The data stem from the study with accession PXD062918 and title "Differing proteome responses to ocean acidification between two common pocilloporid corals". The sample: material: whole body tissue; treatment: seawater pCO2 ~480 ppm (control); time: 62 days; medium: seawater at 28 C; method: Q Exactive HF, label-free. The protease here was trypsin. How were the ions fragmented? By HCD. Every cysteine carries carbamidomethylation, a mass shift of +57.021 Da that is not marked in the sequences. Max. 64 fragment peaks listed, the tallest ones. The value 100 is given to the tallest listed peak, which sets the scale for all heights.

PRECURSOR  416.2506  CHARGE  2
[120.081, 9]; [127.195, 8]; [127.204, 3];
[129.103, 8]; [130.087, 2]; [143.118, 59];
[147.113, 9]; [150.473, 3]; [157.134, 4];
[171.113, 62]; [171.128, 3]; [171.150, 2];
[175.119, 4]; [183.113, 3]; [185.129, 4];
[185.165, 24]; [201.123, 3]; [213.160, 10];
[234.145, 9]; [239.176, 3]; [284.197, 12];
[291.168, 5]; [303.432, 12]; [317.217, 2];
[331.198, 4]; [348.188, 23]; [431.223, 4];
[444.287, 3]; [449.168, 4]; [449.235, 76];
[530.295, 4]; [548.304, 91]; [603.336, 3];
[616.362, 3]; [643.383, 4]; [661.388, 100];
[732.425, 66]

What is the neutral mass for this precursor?
Neutral mass: 830.487 Da; formula: (m/z − 1.00728) × 2.

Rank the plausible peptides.
VAIVTGGSK
Confidence: almost certain, 98%
Other candidates: none

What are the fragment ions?
129.103 = y1-H2O; 130.087 = y1-NH3; 143.118 = a2; 147.113 = y1; 157.134 = internal AI-CO; 171.113 = b2; 183.113 = internal VT-H2O; 185.129 = internal AI; 185.165 = internal IV-CO; 201.123 = internal VT; 213.160 = internal IV; 234.145 = y2; 284.197 = b3; 291.168 = y3; 331.198 = y7++; 348.188 = y4; 431.223 = y5-H2O; 449.235 = y5; 530.295 = y6-H2O; 548.304 = y6; 643.383 = y7-H2O; 661.388 = y7; 732.425 = y8

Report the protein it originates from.
17-beta-hydroxysteroid dehydrogenase 14 (HSD17B14, A0A2B4RLA1), residues 15 to 23.

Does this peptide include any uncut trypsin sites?
Zero missed sites.

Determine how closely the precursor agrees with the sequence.
m/z calculated: 416.2504. Resulting error: +0.6 ppm.